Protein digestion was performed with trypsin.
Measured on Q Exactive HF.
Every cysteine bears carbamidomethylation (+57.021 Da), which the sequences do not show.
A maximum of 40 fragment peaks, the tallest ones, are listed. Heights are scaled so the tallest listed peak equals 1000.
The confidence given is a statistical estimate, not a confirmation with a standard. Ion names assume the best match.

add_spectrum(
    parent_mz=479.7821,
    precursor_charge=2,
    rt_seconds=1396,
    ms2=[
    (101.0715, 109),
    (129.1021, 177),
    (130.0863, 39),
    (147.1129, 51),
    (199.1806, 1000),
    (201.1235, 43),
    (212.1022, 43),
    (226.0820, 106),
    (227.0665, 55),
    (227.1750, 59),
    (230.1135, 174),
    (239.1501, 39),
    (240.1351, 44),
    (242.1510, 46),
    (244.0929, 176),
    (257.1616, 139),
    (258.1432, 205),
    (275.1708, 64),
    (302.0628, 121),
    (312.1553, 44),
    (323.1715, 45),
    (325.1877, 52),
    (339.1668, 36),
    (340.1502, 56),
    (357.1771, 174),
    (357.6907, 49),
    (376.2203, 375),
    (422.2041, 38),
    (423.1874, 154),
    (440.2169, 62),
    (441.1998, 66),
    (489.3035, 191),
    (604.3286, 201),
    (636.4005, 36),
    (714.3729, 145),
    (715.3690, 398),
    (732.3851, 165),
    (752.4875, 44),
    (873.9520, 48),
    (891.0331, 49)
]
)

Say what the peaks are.
147.1129 y1; 275.1708 y2; 376.2203 y3; 489.3035 y4; 604.3286 y5; 732.3851 y6; 227.1750 b2; 129.1021 y1-H2O; 130.0863 y1-NH3; 257.1616 y2-H2O; 258.1432 y2-NH3; 714.3729 y6-H2O; 715.3690 y6-NH3; 357.6907 y6-H2O++; 199.1806 a2; 212.1022 int(TQ-H2O); 230.1135 int(TQ); 242.1510 int(IQ); 244.0929 int(QD); 357.1771 int(IQD); 101.0715 imm Q

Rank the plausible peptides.
LIQDITQK - confident, 99%

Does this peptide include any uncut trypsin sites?
No missed sites.

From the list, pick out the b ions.
b2.

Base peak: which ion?
m/z 199.1806, ion a2, the first 2 residues (LI), charge 1+, minus CO.